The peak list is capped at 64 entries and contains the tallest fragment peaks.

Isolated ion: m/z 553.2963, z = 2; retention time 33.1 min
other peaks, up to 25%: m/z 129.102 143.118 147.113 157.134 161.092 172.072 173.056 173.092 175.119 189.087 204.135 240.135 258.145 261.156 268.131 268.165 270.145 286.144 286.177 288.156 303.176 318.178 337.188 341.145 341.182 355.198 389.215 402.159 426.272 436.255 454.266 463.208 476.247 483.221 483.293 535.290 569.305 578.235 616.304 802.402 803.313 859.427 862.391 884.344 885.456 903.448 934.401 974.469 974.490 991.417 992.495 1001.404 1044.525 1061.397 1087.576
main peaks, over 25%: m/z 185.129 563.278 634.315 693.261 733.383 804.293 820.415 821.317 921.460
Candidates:
1) LATSVASSGAGGK	98%
Mods: none | Formula: C45H80N14O18 | Measured neutral mass: 1104.578 Da | Stretches of unproven order: G9-A10
Ions assigned:
  147.113 y1
  204.135 y2
  261.156 y3
  389.215 y5
  476.247 y6
  563.278 y7
  634.315 y8
  733.383 y9
  820.415 y10
  921.460 y11
  992.495 y12
  185.129 b2
  286.177 b3
  129.102 y1-H2O
  616.304 y8-H2O
  802.402 y10-H2O
  903.448 y11-H2O
  974.490 y12-H2O
  268.165 b3-H2O
  355.198 b4-H2O
  454.266 b5-H2O
  157.134 a2
  161.092 TS-CO internal
  173.092 AT internal
  189.087 TS internal
  240.135 SVA-H2O internal
  258.145 SVA internal
  270.145 TSV-H2O internal
  288.156 TSV internal

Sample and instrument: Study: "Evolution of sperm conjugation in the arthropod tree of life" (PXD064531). Experimental condition: organism: Lepyronia quadrangularis; material: spermatostyles (pooled from several males); extract: SDS-PAGE gel slice, in-gel tryptic digest; fraction: gel slice 3. Peptides were produced with trypsin as the protease. For these measurements the instrument was Orbitrap Fusion Lumos.